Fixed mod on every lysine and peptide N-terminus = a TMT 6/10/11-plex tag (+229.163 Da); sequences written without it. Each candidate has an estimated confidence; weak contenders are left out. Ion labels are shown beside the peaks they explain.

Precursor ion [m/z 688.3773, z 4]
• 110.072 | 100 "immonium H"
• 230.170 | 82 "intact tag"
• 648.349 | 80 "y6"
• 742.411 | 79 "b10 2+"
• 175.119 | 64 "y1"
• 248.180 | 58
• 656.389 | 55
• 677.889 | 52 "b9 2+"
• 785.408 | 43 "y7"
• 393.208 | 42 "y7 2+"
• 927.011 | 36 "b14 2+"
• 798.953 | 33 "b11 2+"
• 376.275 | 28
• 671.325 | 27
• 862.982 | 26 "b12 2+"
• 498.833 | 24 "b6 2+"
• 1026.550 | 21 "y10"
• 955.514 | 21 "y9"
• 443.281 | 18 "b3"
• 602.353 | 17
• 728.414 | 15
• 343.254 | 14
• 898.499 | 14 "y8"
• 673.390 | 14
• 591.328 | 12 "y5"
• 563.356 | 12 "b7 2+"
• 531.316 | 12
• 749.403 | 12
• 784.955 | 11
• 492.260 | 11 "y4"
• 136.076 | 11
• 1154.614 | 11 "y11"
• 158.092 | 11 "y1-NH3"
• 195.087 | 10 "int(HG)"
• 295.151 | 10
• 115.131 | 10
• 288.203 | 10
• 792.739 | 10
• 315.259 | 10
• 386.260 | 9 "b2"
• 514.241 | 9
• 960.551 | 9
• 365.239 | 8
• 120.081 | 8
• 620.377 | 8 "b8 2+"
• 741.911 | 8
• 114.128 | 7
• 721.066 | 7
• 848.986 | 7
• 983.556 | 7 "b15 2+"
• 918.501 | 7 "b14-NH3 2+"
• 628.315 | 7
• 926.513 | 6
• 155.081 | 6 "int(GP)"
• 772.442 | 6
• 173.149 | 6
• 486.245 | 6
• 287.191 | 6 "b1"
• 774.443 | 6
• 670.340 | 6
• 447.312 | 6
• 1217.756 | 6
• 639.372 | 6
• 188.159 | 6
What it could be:
1) GVGPVKENDEIQAGIHGVVSMR [confident, 99%]
Mods: only the fixed ones; Monoisotopic mass: 2749.4951 Da; Error: -5.4 ppm; Explained intensity: 65%; Backbone bonds with an ion: 17 of 21; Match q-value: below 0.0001; Precursor neutral mass: 2749.480 Da; Order taken from the database: P4-K6, V19-M21

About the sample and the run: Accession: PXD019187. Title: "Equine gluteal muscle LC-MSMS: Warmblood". Species sampled: Equus caballus. Sample details: strain: Warmblood; material: gluteus medius muscle; mixed groups: myofibrillar myopathy and control horses in one TMT10 set; extract: RIPA buffer protein extract, tryptic peptides. The protease here was trypsin. Spectrometer: Q Exactive HF.